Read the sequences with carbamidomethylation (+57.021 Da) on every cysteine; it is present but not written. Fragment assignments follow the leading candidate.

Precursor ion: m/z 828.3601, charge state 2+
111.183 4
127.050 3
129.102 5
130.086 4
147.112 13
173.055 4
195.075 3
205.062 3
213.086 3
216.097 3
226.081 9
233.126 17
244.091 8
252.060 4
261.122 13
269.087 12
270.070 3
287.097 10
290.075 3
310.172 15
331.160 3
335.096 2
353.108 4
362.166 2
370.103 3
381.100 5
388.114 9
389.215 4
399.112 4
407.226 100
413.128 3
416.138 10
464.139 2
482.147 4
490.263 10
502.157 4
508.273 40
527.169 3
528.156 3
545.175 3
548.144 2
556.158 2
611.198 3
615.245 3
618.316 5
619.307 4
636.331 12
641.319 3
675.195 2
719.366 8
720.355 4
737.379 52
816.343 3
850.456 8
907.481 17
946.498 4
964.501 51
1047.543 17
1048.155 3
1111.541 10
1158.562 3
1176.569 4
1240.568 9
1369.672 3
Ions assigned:
* 147.112 = y1+ +K
* 310.172 = y2+ +Y
* 407.226 = y3+ +P
* 508.273 = y4+ +T
* 636.331 = y5+ +Q
* 737.379 = y6+ +T
* 850.456 = y7+ +I
* 907.481 = y8+ +G
* 964.501 = y9+ +G
* 1111.541 = y10+ +M[+15.9949]
* 1240.568 = y11+ +E
* 173.055 = b2+ +DG
* 287.097 = b3+ +N
* 416.138 = b4+ +E
* 545.175 = b5+ +E
* 129.102 = y1-H2O+
* 130.086 = y1-NH3+
* 389.215 = y3-H2O+
* 490.263 = y4-H2O+
* 618.316 = y5-H2O+
* 619.307 = y5-NH3+
* 719.366 = y6-H2O+
* 720.355 = y6-NH3+
* 946.498 = y9-H2O+
* 1047.543 = y10-CH4SO+
* 269.087 = b3-H2O+
* 270.070 = b3-NH3+
* 399.112 = b4-NH3+
* 527.169 = b5-H2O+
* 528.156 = b5-NH3+
* 675.195 = b6-NH3+
* 205.062 = int. M[+15.9949]G
* 216.097 = int. NE-CO
* 226.081 = int. NE-H2O
* 233.126 = int. PY-CO
* 244.091 = int. NE
* 261.122 = int. PY
* 331.160 = int. TQT
* 362.166 = int. TPY
Top hit: DGNEEM[+15.9949]GGITQTPYK (very high, 99%)
Mods: oxidation on M6
Elemental formula: C68H106N18O28S
Calculated mass: 1654.7145 Da
Precursor mass error: -5.3 ppm
Share of listed intensity explained: 86%
Bond coverage: 13 of 14
Protein's organism: Homo sapiens
Precursor neutral mass: 1654.706 Da
Order taken from the database: D1-G2

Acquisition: Taxon: Homo sapiens. Fragmentation = HCD.